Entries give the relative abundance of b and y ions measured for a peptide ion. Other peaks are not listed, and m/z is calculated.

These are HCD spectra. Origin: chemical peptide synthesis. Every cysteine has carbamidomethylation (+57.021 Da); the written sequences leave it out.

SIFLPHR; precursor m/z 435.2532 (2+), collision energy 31
* mz 175.119 abund 17 "y1+"
* mz 201.123 abund 26 "b2+"
* mz 261.661 abund 1 "y4++"
* mz 312.178 abund 3 "y2+"
* mz 335.195 abund 1 "y5++"
* mz 348.192 abund 14 "b3+"
* mz 409.231 abund 72 "y3+"
* mz 522.315 abund 23 "y4+"
* mz 669.383 abund 100 "y5+"

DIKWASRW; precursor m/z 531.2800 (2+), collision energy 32
* mz 205.097 abund 6 "y1+"
* mz 229.118 abund 3 "b2+"
* mz 353.177 abund 1 "y5++"
* mz 417.224 abund 36 "y6++"
* mz 429.235 abund 2 "b7++"
* mz 448.230 abund 6 "y3+"
* mz 473.767 abund 7 "y7++"
* mz 519.267 abund 44 "y4+"
* mz 543.293 abund 6 "b4+"
* mz 705.347 abund 100 "y5+"
* mz 833.442 abund 26 "y6+"
* mz 857.463 abund 5 "b7+"

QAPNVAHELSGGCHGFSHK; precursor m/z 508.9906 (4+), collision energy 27
* mz 147.113 abund 11 "y1+"
* mz 200.103 abund 11 "b2+"
* mz 356.680 abund 2 "y6++"
* mz 484.886 abund 13 "y13+++"
* mz 493.717 abund 3 "y9++"
* mz 508.565 abund 20 "y14+++"
* mz 537.233 abund 24 "y10++"
* mz 541.588 abund 7 "y15+++"
* mz 575.294 abund 11 "y5+"
* mz 579.602 abund 22 "y16+++"
* mz 593.775 abund 15 "y11++"
* mz 611.953 abund 100 "y17+++"
* mz 629.617 abund 13 "b18+++"
* mz 635.632 abund 7 "y18+++"
* mz 658.296 abund 17 "y12++"
* mz 712.353 abund 2 "y6+"
* mz 726.826 abund 15 "y13++"
* mz 762.344 abund 17 "y14++"
* mz 811.878 abund 8 "y15++"
* mz 868.900 abund 3 "y16++"

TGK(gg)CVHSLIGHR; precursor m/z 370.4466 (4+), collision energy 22
* mz 156.593 abund 11 "y2++"
* mz 159.076 abund 16 "b2+"
* mz 175.119 abund 15 "y1+"
* mz 185.103 abund 9 "y3++"
* mz 273.824 abund 7 "y7+++"
* mz 312.178 abund 17 "y2+"
* mz 341.703 abund 12 "y6++"
* mz 360.191 abund 12 "y9+++"
* mz 369.199 abund 100 "y3+"
* mz 370.862 abund 5 "b9+++"
* mz 399.190 abund 6 "b6++"
* mz 401.214 abund 12 "b3+"
* mz 410.233 abund 23 "y7++"
* mz 435.556 abund 8 "b11+++"
* mz 440.903 abund 84 "y10+++"
* mz 442.706 abund 13 "b7++"
* mz 459.767 abund 7 "y8++"
* mz 459.910 abund 32 "y11+++"
* mz 482.283 abund 35 "y4+"
* mz 499.248 abund 28 "b8++"
* mz 539.782 abund 40 "y9++"
* mz 595.367 abund 11 "y5+"
* mz 660.851 abund 9 "y10++"
* mz 682.399 abund 18 "y6+"

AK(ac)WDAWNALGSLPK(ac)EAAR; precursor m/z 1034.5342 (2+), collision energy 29
* mz 175.119 abund 8 "y1+"
* mz 242.150 abund 50 "b2+"
* mz 246.156 abund 6 "y2+"
* mz 317.193 abund 11 "y3+"
* mz 428.229 abund 15 "b3+"
* mz 446.236 abund 7 "y4+"
* mz 543.256 abund 14 "b4+"
* mz 614.293 abund 22 "b5+"
* mz 616.341 abund 4 "y5+"
* mz 713.394 abund 91 "y6+"
* mz 800.373 abund 14 "b6+"
* mz 826.478 abund 18 "y7+"
* mz 913.510 abund 23 "y8+"
* mz 970.532 abund 100 "y9+"
* mz 985.453 abund 20 "b8+"
* mz 1083.616 abund 56 "y10+"
* mz 1098.537 abund 8 "b9+"
* mz 1154.653 abund 41 "y11+"
* mz 1268.696 abund 57 "y12+"
* mz 1454.775 abund 32 "y13+"
* mz 1525.812 abund 13 "y14+"
* mz 1640.839 abund 11 "y15+"
* mz 1826.918 abund 4 "y16+"

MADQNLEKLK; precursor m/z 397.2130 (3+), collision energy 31
* mz 147.113 abund 100 "y1+"
* mz 203.085 abund 23 "b2+"
* mz 260.197 abund 75 "y2+"
* mz 318.112 abund 9 "b3+"
* mz 388.292 abund 50 "y3+"
* mz 436.764 abund 22 "y7++"
* mz 446.170 abund 6 "b4+"
* mz 494.277 abund 40 "y8++"
* mz 517.334 abund 96 "y4+"
* mz 529.796 abund 35 "y9++"
* mz 630.419 abund 56 "y5+"
* mz 744.461 abund 71 "y6+"
* mz 872.520 abund 17 "y7+"

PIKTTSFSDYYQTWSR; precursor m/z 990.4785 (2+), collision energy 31
* mz 175.119 abund 17 "y1+"
* mz 211.144 abund 47 "b2+"
* mz 262.151 abund 13 "y2+"
* mz 339.239 abund 34 "b3+"
* mz 440.287 abund 30 "b4+"
* mz 448.230 abund 17 "y3+"
* mz 541.334 abund 7 "b5+"
* mz 549.278 abund 23 "y4+"
* mz 628.366 abund 7 "b6+"
* mz 677.337 abund 20 "y5+"
* mz 775.435 abund 9 "b7+"
* mz 840.400 abund 24 "y6+"
* mz 862.467 abund 3 "b8+"
* mz 885.410 abund 57 "y14++"
* mz 941.952 abund 5 "y15++"
* mz 977.494 abund 5 "b9+"
* mz 1003.463 abund 77 "y7+"
* mz 1118.490 abund 26 "y8+"
* mz 1140.557 abund 2 "b10+"
* mz 1205.522 abund 69 "y9+"
* mz 1352.591 abund 49 "y10+"
* mz 1431.679 abund 2 "b12+"
* mz 1439.623 abund 72 "y11+"
* mz 1540.670 abund 73 "y12+"
* mz 1641.718 abund 100 "y13+"
* mz 1769.813 abund 18 "y14+"
* mz 1882.897 abund 2 "y15+"

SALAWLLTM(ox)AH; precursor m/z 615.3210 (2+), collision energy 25
* mz 156.077 abund 6 "y1+"
* mz 159.076 abund 14 "b2+"
* mz 227.114 abund 8 "y2+"
* mz 272.160 abund 80 "b3+"
* mz 343.198 abund 58 "b4+"
* mz 374.149 abund 19 "y3+"
* mz 444.226 abund 14 "y7++"
* mz 475.197 abund 54 "y4+"
* mz 479.744 abund 6 "y8++"
* mz 529.277 abund 31 "b5+"
* mz 536.286 abund 11 "y9++"
* mz 588.281 abund 87 "y5+"
* mz 642.361 abund 25 "b6+"
* mz 701.365 abund 99 "y6+"
* mz 755.445 abund 9 "b7+"
* mz 856.493 abund 2 "b8+"
* mz 887.444 abund 100 "y7+"
* mz 958.482 abund 51 "y8+"
* mz 1071.566 abund 8 "y9+"

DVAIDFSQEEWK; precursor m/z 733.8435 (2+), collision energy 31
* mz 147.113 abund 6 "y1+"
* mz 215.103 abund 78 "b2+"
* mz 286.140 abund 85 "b3+"
* mz 333.192 abund 18 "y2+"
* mz 399.224 abund 5 "b4+"
* mz 462.235 abund 9 "y3+"
* mz 514.251 abund 2 "b5+"
* mz 591.277 abund 12 "y4+"
* mz 719.336 abund 7 "y5+"
* mz 806.368 abund 31 "y6+"
* mz 953.436 abund 37 "y7+"
* mz 1068.463 abund 100 "y8+"
* mz 1181.547 abund 27 "y9+"
* mz 1252.584 abund 25 "y10+"

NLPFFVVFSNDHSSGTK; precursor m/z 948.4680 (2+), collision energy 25
* mz 147.113 abund 1 "y1+"
* mz 228.134 abund 8 "b2+"
* mz 305.182 abund 2 "y3+"
* mz 325.187 abund 5 "b3+"
* mz 472.255 abund 3 "b4+"
* mz 479.246 abund 3 "y5+"
* mz 616.305 abund 4 "y6+"
* mz 619.324 abund 6 "b5+"
* mz 712.844 abund 4 "y13++"
* mz 718.392 abund 10 "b6+"
* mz 731.332 abund 2 "y7+"
* mz 817.461 abund 6 "b7+"
* mz 834.904 abund 100 "y15++"
* mz 845.375 abund 5 "y8+"
* mz 891.446 abund 4 "y16++"
* mz 932.407 abund 14 "y9+"
* mz 964.529 abund 3 "b8+"
* mz 1079.475 abund 22 "y10+"
* mz 1178.544 abund 21 "y11+"
* mz 1277.612 abund 11 "y12+"
* mz 1424.680 abund 5 "y13+"
* mz 1571.749 abund 2 "y14+"
* mz 1668.802 abund 7 "y15+"

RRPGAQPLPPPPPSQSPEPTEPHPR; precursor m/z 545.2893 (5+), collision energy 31
* mz 175.119 abund 11 "y1+"
* mz 255.149 abund 5 "b7+++"
* mz 272.172 abund 5 "y2+"
* mz 292.844 abund 30 "b8+++"
* mz 325.195 abund 41 "b9+++"
* mz 333.693 abund 27 "b6++"
* mz 357.545 abund 5 "b10+++"
* mz 417.217 abund 8 "y7++"
* mz 438.762 abund 100 "b8++"
* mz 487.288 abund 5 "b9++"
* mz 506.283 abund 16 "y4+"
* mz 530.265 abund 5 "y9++"
* mz 535.815 abund 5 "b10++"
* mz 584.341 abund 5 "b11++"
* mz 729.852 abund 11 "y13++"
* mz 778.379 abund 16 "y14++"
* mz 833.426 abund 16 "y7+"
* mz 1059.522 abund 11 "y9+"
* mz 1146.554 abund 3 "y10+"

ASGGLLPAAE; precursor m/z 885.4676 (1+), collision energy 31
* mz 148.060 abund 3 "y1+"
* mz 219.098 abund 11 "y2+"
* mz 273.119 abund 4 "b4+"
* mz 290.135 abund 6 "y3+"
* mz 386.203 abund 25 "b5+"
* mz 387.187 abund 100 "y4+"
* mz 499.287 abund 10 "b6+"
* mz 500.271 abund 11 "y5+"
* mz 596.340 abund 1 "b7+"
* mz 667.377 abund 3 "b8+"
* mz 738.414 abund 2 "b9+"

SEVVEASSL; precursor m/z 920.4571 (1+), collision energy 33
* mz 132.102 abund 1 "y1+"
* mz 217.082 abund 67 "b2+"
* mz 219.134 abund 8 "y2+"
* mz 306.166 abund 5 "y3+"
* mz 316.150 abund 100 "b3+"
* mz 377.203 abund 1 "y4+"
* mz 415.219 abund 22 "b4+"
* mz 506.246 abund 2 "y5+"
* mz 544.261 abund 11 "b5+"
* mz 615.298 abund 5 "b6+"